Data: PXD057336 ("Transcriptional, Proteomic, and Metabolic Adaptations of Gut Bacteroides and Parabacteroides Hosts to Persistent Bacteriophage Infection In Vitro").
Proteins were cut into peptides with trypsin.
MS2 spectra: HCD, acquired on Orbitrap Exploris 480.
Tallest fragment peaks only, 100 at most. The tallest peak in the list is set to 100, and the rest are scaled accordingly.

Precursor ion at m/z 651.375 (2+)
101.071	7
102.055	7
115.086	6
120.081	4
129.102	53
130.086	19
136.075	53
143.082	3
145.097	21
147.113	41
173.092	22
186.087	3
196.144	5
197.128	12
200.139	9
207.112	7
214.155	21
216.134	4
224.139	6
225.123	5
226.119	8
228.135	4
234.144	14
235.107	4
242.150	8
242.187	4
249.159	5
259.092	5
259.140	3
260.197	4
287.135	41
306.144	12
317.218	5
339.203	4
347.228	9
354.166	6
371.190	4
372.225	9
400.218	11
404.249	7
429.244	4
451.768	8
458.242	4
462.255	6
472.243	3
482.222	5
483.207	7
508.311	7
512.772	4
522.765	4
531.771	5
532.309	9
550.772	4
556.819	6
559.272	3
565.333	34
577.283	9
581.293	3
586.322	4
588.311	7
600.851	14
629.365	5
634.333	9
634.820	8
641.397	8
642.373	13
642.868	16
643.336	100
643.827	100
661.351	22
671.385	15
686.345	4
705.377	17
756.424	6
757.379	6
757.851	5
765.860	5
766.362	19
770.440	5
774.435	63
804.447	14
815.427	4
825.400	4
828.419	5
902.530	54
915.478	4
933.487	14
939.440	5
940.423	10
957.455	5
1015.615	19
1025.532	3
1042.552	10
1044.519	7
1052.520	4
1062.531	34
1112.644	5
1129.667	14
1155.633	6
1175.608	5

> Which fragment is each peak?
147.113 -> y1 +K, 260.197 -> y2 +I, 317.218 -> y3 +G, 404.249 -> y4 +S, 532.309 -> y5 +Q, 661.351 -> y6 +E, 774.435 -> y7 +L, 902.530 -> y8 +K, 451.768 -> y8 2+, 1015.615 -> y9 +L, 508.311 -> y9 2+, 1129.667 -> y10 +N, 565.333 -> y10 2+, 600.851 -> y11 2+ +A, 173.092 -> b2 +TA, 287.135 -> b3 +N, 400.218 -> b4 +L, 641.397 -> b6 +KL, 770.440 -> b7 +E, 1042.552 -> b10 +QSG, 1155.633 -> b11 +I, 129.102 -> y1-H2O, 130.086 -> y1-NH3, 242.187 -> y2-H2O, 643.336 -> y6-H2O, 756.424 -> y7-H2O, 556.819 -> y10-NH3 2+, 1025.532 -> b10-NH3, 512.772 -> b10-H2O 2+, 145.097 -> a2, 259.140 -> a3, 372.225 -> a4, 642.373 -> parent-H2O 2+, 186.087 -> internal AN, 200.139 -> internal NL-CO, 228.135 -> internal NL, 101.071 -> imm. Q, 102.055 -> imm. E

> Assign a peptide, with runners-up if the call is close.
TANLKLEQSGIK
Confidence: confident
Likely co-fragmented peptide: QLEEVKDDLSK, 2+, precursor 652.34. Ions: 234.144 -> y2, 242.150 -> b2, 347.228 -> y3, 371.190 -> b3, 462.255 -> y4, 577.283 -> y5, 705.377 -> y6, 804.447 -> y7, 933.487 -> y8, 957.455 -> b8, 1062.531 -> y9, 1175.608 -> y10